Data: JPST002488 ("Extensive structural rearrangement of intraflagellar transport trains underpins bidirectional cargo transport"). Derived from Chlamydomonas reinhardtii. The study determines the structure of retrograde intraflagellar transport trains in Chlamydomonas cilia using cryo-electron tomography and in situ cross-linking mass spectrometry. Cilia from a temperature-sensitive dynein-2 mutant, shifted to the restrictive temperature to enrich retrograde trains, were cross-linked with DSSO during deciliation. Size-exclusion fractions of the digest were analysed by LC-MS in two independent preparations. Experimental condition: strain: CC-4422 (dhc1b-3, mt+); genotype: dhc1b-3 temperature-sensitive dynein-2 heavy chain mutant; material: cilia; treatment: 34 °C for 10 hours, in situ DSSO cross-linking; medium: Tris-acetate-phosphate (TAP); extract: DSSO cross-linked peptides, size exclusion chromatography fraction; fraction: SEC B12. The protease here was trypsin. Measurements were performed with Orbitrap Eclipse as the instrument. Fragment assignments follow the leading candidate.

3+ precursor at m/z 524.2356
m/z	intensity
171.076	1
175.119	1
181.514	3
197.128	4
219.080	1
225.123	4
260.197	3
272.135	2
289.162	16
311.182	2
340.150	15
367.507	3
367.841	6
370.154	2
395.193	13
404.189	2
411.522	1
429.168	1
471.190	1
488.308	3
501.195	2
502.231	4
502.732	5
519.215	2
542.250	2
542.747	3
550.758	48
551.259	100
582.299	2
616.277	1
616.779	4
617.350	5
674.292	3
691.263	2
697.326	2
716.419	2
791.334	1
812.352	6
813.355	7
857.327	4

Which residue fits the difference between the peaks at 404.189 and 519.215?
The residue matching the gap of 115.026 is aspartate (D), residue mass 115.027.

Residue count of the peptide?
The peptide has 14 residues.

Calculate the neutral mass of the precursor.
Neutral mass = 3 × (m/z − 1.00728) = 1569.685 Da.

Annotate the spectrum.
  550.758 y(10)++
  289.162 y(2)
  340.150 b(3)
  197.128 a(2)
  225.123 b(2)
  502.231 y(9)++
  582.299 int PGRVGD
  519.215 y(4)
  272.135 y(2)-NH3
  404.189 y(3)
  311.182 int PGR
  691.263 y(6)
  471.190 b(4)
  616.277 y(11)++
  175.119 y(1)

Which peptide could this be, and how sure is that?
  (-17.03)-QLDMPGRVGDDDNR [very high, 99%]

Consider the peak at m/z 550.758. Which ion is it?
The signal at m/z 550.758 corresponds to y(10)++, namely the last 10 residues (PGRVGDDDNR), charge 2+.

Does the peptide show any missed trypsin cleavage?
1 altogether: after R7.

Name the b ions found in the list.
b2, b3 and b4.